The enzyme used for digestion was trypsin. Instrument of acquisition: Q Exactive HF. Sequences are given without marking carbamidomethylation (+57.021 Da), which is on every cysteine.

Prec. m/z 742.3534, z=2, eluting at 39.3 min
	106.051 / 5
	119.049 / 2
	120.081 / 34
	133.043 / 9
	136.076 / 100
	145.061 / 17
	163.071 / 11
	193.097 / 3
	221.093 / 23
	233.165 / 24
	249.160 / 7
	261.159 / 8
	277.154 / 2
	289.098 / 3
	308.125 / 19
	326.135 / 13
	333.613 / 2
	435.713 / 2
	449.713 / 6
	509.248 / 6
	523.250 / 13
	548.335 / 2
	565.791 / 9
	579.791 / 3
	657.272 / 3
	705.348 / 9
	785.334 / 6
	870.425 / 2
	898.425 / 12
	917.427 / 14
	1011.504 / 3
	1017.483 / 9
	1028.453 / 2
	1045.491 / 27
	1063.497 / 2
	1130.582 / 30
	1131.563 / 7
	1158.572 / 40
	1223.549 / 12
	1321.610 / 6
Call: FLCQRPDGALYGS (firm, 99%)
PTMs: only the fixed ones | Monoisotopic mass: 1482.6925 Da | Error: -0.2 ppm | Explained intensity: 85% | Measured neutral mass: 1482.692 Da | Peptide ends: one end was not made by the enzyme | Residues whose order the peaks leave open: F1-L2, C3-R5, P6-D7, G8-A9
Peak assignments:
106.051	y1
163.071	y2
326.135	y3
1223.549	y11
261.159	b2
705.348	b5
917.427	b7
1045.491	b9
523.250	b9 2+
1158.572	b10
579.791	b10 2+
145.061	y2-H2O
308.125	y3-H2O
1028.453	b9-NH3
233.165	a2
1130.582	a10
193.097	int. YG-CO
221.093	int. YG
249.160	int. LY-CO
277.154	int. LY
289.098	int. CQ
120.081	imm F
133.043	imm C(cam)
136.076	imm Y